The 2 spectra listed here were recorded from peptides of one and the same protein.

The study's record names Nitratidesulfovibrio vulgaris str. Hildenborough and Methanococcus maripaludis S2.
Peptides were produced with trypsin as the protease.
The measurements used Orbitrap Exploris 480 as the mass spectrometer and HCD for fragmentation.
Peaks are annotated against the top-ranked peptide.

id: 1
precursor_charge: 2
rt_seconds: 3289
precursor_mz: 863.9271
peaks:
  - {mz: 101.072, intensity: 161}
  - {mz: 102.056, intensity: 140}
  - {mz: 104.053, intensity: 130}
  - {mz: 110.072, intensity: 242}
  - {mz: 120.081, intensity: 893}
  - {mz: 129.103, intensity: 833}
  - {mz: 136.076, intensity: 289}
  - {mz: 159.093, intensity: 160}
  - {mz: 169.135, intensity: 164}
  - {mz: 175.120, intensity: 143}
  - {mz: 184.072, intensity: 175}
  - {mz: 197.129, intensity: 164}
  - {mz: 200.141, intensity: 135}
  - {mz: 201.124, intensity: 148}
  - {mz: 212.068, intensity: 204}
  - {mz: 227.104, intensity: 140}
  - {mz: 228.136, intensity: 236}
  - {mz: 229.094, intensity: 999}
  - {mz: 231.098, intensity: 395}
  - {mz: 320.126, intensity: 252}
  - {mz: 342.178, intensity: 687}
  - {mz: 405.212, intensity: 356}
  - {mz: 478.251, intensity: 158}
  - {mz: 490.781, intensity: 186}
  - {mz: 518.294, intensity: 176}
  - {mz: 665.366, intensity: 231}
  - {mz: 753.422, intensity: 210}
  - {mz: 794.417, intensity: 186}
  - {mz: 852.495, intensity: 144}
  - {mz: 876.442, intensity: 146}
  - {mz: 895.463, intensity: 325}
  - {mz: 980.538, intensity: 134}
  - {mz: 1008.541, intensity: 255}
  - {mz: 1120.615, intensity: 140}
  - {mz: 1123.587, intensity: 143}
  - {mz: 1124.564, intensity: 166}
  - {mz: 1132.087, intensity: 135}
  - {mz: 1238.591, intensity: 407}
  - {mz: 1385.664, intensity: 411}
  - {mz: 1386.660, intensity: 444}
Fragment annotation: [(102.056, "E immonium"), (120.081, "F immonium"), (129.103, "y1-H2O"), (200.141, "int(NL-CO)"), (212.068, "b2-NH3"), (228.136, "int(NL)"), (229.094, "b2"), (231.098, "int(TE)"), (342.178, "b3"), (405.212, "y4"), (518.294, "y5"), (665.366, "y6"), (794.417, "y7"), (895.463, "y8"), (1008.541, "y9"), (1238.591, "y11"), (1385.664, "y12"), (1386.660, "y12 iso1")]
Sequence: NNLFDDLTEFINSGK
Confidence: near certain

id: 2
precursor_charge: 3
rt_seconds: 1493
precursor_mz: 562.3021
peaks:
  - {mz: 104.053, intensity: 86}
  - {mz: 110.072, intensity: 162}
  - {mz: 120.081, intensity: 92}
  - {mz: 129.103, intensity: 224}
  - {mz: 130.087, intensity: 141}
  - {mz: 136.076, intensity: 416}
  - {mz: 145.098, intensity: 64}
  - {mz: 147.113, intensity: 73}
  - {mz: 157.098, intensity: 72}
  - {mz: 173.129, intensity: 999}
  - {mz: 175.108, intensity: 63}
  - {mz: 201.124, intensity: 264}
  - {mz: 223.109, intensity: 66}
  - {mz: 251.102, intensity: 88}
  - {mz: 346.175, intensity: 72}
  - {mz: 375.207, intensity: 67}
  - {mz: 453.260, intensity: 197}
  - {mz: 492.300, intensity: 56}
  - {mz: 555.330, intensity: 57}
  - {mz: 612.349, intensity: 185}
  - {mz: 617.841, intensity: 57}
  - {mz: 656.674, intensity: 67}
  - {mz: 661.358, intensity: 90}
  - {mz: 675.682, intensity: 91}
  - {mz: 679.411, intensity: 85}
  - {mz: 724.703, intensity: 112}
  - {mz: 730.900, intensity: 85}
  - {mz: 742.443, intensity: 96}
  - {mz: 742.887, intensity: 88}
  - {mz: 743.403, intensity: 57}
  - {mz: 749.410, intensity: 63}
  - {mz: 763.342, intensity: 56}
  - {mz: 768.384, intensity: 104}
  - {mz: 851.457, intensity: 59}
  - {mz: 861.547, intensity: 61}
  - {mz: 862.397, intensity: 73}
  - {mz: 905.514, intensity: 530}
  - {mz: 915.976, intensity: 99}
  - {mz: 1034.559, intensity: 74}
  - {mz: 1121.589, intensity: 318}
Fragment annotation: [(129.103, "y1-H2O"), (130.087, "y1-NH3"), (136.076, "Y immonium"), (147.113, "y1"), (173.129, "a2"), (201.124, "b2"), (223.109, "int(YS-CO)"), (251.102, "int(YS)"), (346.175, "b3-H2O"), (453.260, "y7++"), (617.841, "y10++"), (661.358, "y11++"), (679.411, "y5"), (742.887, "y12++"), (905.514, "y7"), (1034.559, "y8"), (1121.589, "y9")]
Sequence: SLYSISEPEYQLKK
Confidence: near certain

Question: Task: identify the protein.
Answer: Phosphoribosylformylglycinamidine synthase subunit PurQ (purQ, Q6M0U0, Methanococcus maripaludis).

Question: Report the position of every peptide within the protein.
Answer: NNLFDDLTEFINSGK (78-92), SLYSISEPEYQLKK (229-242).

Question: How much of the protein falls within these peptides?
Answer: They account for 29 of the protein's 272 residues (11%).